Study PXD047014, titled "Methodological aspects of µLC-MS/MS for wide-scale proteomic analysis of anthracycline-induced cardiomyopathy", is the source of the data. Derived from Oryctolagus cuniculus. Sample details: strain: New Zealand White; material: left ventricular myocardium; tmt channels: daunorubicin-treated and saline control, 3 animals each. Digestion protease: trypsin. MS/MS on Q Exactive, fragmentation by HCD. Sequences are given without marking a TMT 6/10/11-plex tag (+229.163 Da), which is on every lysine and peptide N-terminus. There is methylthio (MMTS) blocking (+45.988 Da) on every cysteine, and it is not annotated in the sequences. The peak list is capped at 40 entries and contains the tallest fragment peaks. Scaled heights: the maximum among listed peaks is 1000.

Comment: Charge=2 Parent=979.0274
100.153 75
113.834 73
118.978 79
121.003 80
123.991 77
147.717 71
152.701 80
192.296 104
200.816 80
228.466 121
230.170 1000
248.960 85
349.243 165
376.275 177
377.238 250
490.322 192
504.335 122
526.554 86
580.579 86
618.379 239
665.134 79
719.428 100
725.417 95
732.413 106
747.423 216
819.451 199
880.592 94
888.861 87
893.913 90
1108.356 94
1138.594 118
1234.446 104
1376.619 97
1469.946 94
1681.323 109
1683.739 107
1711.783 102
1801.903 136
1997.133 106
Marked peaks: 376.275 is y1; 504.335 is y2; 732.413 is y4; 819.451 is y5; 377.238 is b1; 490.322 is b2; 618.379 is b3; 747.423 is b4; 1138.594 is b7; 349.243 is a1; 719.428 is a4; 230.170 is cleaved tag
Possible peptides:
1. FLQEIYDSNNQK (confidence 99%)
Modified residues: only the fixed ones; Calculated monoisotopic mass: 1956.0358 Da; Matched intensity: 54%; Backbone bonds with an ion: 8 of 11; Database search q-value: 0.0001; Source protein: Fibrinogen gamma chain (FGG, A0A5F9CEA5); Residues: 135-146; Organism: Oryctolagus cuniculus; Precursor neutral mass: 1956.040 Da; Residues the ladder does not order: I5-D7